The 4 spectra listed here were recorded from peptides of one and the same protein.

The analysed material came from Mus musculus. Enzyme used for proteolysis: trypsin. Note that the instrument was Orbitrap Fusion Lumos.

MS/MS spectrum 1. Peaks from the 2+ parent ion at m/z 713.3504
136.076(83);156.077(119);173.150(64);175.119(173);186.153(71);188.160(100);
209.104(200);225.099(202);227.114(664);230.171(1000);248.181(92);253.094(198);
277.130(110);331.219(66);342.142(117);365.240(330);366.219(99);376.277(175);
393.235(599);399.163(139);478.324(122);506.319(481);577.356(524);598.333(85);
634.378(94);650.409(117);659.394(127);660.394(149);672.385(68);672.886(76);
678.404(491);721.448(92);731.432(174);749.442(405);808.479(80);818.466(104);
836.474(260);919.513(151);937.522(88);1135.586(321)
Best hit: [TMT6plex]-YLATASTM[Oxidation]DHA [confident]
Explained peaks: 227.114 (y(2)); 342.142 (y(3)); 393.235 (b(1)); 506.319 (b(2)); 577.356 (b(3)); 678.404 (b(4)); 749.442 (b(5)); 836.474 (b(6)); 937.522 (b(7)); 209.104 (y(2)-H2O); 660.394 (b(4)-H2O); 731.432 (b(5)-H2O); 818.466 (b(6)-H2O); 919.513 (b(7)-H2O); 1135.586 (b(9)-CH4SO); 365.240 (a(1)); 478.324 (a(2)); 650.409 (a(4)); 721.448 (a(5)); 808.479 (a(6)); 225.099 (int. DH-CO); 253.094 (int. DH); 136.076 (imm. Y); 230.171 (tag ion)

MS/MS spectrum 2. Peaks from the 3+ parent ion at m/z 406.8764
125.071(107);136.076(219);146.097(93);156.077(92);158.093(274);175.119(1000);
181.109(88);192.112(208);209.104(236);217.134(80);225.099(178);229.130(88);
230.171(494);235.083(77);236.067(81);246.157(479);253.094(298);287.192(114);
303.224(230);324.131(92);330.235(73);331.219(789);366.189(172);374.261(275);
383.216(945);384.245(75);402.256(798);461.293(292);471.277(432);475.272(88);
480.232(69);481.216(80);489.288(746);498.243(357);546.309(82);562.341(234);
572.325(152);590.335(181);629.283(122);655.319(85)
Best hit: [TMT6plex]-TASTMDHAR [confident]
Explained peaks: 175.119 (y(1)); 246.157 (y(2)); 383.216 (y(3)); 192.112 (y(3) 2+); 498.243 (y(4)); 629.283 (y(5)); 331.219 (b(1)); 402.256 (b(2)); 489.288 (b(3)); 590.335 (b(4)); 158.093 (y(1)-NH3); 229.130 (y(2)-NH3); 366.189 (y(3)-NH3); 480.232 (y(4)-H2O); 481.216 (y(4)-NH3); 384.245 (b(2)-H2O); 471.277 (b(3)-H2O); 572.325 (b(4)-H2O); 303.224 (a(1)); 374.261 (a(2)); 461.293 (a(3)); 562.341 (a(4)); 181.109 (int. HA-CO); 209.104 (int. HA); 225.099 (int. DH-CO); 253.094 (int. DH); 324.131 (int. DHA); 230.171 (tag ion)

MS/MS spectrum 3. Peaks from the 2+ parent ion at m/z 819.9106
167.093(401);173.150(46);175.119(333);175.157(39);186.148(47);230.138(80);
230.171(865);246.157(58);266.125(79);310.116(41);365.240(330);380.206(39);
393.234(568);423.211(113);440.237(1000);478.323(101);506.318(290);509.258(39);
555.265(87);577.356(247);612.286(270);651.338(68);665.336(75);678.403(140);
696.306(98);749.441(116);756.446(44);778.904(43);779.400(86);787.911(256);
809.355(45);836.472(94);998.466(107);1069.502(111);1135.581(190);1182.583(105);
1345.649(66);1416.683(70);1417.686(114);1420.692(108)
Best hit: [TMT6plex]-YLATASTM[Oxidation]DH[Carbamidomethyl]AR [fairly confident]
Explained peaks: 175.119 (y(1)); 246.157 (y(2)); 440.237 (y(3)); 555.265 (y(4)); 393.234 (b(1)); 506.318 (b(2)); 577.356 (b(3)); 678.403 (b(4)); 749.441 (b(5)); 836.472 (b(6)); 423.211 (y(3)-NH3); 998.466 (y(9)-CH4SO); 1069.502 (y(10)-CH4SO); 1182.583 (y(11)-CH4SO); 1135.581 (b(9)-CH4SO); 365.240 (a(1)); 478.323 (a(2)); 787.911 (p-CH4SO 2+); 266.125 (int. H[Carbamidomethyl]A); 310.116 (int. DH[Carbamidomethyl]); 230.171 (tag ion)

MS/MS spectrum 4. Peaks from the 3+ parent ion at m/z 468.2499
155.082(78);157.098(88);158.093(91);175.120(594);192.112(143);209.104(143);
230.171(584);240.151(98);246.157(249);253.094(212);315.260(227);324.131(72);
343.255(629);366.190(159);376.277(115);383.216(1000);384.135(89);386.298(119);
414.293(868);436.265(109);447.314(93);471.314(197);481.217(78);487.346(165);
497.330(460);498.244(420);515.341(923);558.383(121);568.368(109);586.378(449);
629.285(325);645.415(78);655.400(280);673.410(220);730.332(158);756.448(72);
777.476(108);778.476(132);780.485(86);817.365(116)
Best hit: [TMT6plex]-LATASTMDHAR [confident]
Explained peaks: 175.120 (y(1)); 246.157 (y(2)); 383.216 (y(3)); 192.112 (y(3) 2+); 498.244 (y(4)); 629.285 (y(5)); 730.332 (y(6)); 817.365 (y(7)); 343.255 (b(1)); 414.293 (b(2)); 515.341 (b(3)); 586.378 (b(4)); 673.410 (b(5)); 158.093 (y(1)-NH3); 366.190 (y(3)-NH3); 481.217 (y(4)-NH3); 497.330 (b(3)-H2O); 568.368 (b(4)-H2O); 655.400 (b(5)-H2O); 756.448 (b(6)-H2O); 315.260 (a(1)); 386.298 (a(2)); 487.346 (a(3)); 558.383 (a(4)); 645.415 (a(5)); 209.104 (int. HA); 253.094 (int. DH); 324.131 (int. DHA); 384.135 (int. MDH); 230.171 (tag ion)

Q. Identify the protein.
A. Myelin basic protein (Mbp, P04370).

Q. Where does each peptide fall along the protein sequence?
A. YLATASTMDHA (146-156), YLATASTMDHAR (146-157), LATASTMDHAR (147-157), TASTMDHAR (149-157).

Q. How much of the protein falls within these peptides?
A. Sequence coverage is 5% (12 of 250 residues).